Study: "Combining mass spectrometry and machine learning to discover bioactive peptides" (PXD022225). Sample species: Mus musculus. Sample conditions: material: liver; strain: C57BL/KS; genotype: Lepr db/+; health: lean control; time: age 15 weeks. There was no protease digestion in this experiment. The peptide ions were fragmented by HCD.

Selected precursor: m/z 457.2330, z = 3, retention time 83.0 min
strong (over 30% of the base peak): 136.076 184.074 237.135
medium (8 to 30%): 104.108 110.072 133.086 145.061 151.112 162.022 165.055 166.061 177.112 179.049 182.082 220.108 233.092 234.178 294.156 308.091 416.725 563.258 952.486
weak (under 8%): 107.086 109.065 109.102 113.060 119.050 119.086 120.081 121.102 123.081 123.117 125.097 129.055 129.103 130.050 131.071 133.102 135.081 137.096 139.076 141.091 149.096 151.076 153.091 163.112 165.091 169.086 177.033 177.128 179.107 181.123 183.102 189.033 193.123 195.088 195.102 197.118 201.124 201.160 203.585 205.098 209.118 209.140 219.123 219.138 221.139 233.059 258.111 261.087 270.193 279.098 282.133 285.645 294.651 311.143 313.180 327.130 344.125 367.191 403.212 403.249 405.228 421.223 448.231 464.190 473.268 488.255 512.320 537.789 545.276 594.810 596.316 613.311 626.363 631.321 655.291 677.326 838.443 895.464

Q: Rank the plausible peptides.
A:
#1 VHGPGDIRLENY (0.99)

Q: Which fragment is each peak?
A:
  136.076 imm(Y)
  237.135 b2
  182.082 y1
  563.258 b6
  294.156 b3
  110.072 imm(H)
  416.725 b8 2+
  209.140 a2
  537.789 b10 2+
  594.810 b11 2+
  512.320 internal-IRLE
  677.326 y5-NH3
  473.268 b9 2+
  327.130 internal-GPGD
  219.123 b2-H2O
  448.231 b5
  279.098 y2-NH3
  282.133 b6 2+

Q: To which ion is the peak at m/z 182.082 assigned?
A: m/z 182.082 corresponds to y1, i.e. the last residue (Y), charge 1+.

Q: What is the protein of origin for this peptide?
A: Sorbitol dehydrogenase (Sord, Q64442), residues 14 to 25.